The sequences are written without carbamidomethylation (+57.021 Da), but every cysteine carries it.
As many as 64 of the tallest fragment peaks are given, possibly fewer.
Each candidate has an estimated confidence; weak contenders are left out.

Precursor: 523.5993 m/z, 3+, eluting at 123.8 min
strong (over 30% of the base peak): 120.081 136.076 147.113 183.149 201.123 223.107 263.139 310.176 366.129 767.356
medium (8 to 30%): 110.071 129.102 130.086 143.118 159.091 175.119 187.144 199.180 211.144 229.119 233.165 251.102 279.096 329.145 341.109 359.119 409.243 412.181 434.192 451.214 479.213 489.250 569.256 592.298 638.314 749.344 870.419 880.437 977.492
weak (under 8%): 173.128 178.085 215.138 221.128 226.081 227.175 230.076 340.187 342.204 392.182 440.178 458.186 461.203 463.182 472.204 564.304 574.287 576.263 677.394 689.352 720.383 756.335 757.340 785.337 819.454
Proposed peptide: SYDLLPIENDVYK [confident, 99%]
Mods: none | Calculated monoisotopic mass: 1567.7770 Da | Precursor mass error: -0.6 ppm | Bond coverage: 10 of 12 | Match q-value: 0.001 | Protein: Syntaxin-binding protein 1 (Stxbp1, O08599) | Taxon: Mus musculus
What each peak is: 147.113 = y1 | 310.176 = y2 | 409.243 = y3 | 638.314 = y5 | 767.356 = y6 | 880.437 = y7 | 977.492 = y8 | 489.250 = y8 2+ | 251.102 = b2 | 366.129 = b3 | 479.213 = b4 | 592.298 = b5 | 689.352 = b6 | 129.102 = y1-H2O | 130.086 = y1-NH3 | 749.344 = y6-H2O | 461.203 = b4-H2O | 574.287 = b5-H2O | 223.107 = a2 | 564.304 = a5 | 183.149 = internal LP-CO | 199.180 = internal LL-CO | 201.123 = internal DL-CO | 211.144 = internal LP | 227.175 = internal LL | 229.119 = internal DL | 230.076 = internal ND | 263.139 = internal VY | 279.096 = internal YD | 329.145 = internal NDV | 340.187 = internal PIE | 341.109 = internal END-H2O | 342.204 = internal DLL | 359.119 = internal END | 392.182 = internal YDL | 458.186 = internal ENDV | 472.204 = internal IEND | 569.256 = internal PIEND | 136.076 = imm Y

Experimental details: The sample originates from Mus musculus. Experimental condition: genotype: wild type. The protease here was trypsin. Which instrument and fragmentation? Q Exactive Plus and HCD.